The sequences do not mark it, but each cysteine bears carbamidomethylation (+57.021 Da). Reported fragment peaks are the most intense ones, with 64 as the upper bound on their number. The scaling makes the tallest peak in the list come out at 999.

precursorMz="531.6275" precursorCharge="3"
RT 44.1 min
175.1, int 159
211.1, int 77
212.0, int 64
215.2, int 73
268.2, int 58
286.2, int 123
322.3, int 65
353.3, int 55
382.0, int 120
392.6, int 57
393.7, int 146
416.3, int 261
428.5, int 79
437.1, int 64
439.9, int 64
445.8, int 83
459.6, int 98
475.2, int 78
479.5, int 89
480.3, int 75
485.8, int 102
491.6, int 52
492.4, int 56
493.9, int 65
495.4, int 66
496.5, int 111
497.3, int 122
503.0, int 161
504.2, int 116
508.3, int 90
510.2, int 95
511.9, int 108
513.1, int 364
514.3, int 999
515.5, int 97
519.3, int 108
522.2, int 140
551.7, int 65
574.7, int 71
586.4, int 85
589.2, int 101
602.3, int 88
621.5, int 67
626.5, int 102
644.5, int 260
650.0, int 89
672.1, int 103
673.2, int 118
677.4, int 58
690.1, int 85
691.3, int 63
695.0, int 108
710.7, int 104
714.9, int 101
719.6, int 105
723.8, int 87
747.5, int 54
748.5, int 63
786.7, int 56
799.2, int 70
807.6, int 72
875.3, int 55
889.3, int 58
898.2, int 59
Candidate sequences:
1. LVEPYIAYGEPTLK (90%)
Mods: none
Molecular formula: C76H117N15O22
Theoretical neutral mass: 1591.8498 Da
Cleavages seen: 6 of 13
Residues whose order the peaks leave open: L1-E3, P4-Y5, G9-L13
Annotated peaks: b(7)^2 at 393.7, y(8)^2 at 439.9, b(8)^2 at 475.2, y(9)^2 at 496.5, b(5) at 602.3, y(11)^2 at 626.5, y(6) at 644.5, b(13)-H2O^2 at 714.9, b(13)^2 at 723.8

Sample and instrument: Recorded for this sample: organism: Thraustochytrium sp; strain: ATCC 26185; material: cells; treatment: NaCl 0 g/L. Enzyme: trypsin. Spectra were acquired by CID fragmentation. Fragment tolerance: 0.5 m/z.